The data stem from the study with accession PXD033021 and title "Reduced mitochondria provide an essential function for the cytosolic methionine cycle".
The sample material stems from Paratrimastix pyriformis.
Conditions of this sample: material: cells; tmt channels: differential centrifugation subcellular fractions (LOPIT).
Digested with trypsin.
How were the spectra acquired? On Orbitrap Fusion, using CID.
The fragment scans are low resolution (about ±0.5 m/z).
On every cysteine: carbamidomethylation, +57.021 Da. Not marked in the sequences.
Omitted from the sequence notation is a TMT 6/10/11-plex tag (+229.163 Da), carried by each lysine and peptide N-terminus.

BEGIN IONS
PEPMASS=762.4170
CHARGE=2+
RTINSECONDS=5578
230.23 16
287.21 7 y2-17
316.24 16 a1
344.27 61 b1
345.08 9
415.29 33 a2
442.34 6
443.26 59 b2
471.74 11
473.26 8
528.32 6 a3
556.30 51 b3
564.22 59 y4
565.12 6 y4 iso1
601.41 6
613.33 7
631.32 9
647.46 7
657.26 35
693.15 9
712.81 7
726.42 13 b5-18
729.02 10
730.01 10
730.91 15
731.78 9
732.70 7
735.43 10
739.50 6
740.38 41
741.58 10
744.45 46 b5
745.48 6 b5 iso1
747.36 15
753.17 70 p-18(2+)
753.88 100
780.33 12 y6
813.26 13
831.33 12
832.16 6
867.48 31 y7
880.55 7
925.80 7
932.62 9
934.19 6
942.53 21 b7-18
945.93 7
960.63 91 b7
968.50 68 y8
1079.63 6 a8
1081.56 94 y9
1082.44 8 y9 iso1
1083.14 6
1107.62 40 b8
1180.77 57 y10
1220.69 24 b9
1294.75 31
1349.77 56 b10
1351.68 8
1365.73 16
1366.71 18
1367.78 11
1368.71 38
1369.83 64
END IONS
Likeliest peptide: NVLTSSEFIER
Match confidence: almost certain, 99%
Modified residues: only the fixed ones | Calculated mass: 1522.8194 Da | Precursor error: +0.0 ppm | Matched intensity: 60% | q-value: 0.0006 | Specificity: one end was not made by the enzyme | Order not fixed by the main ion series: S6-E7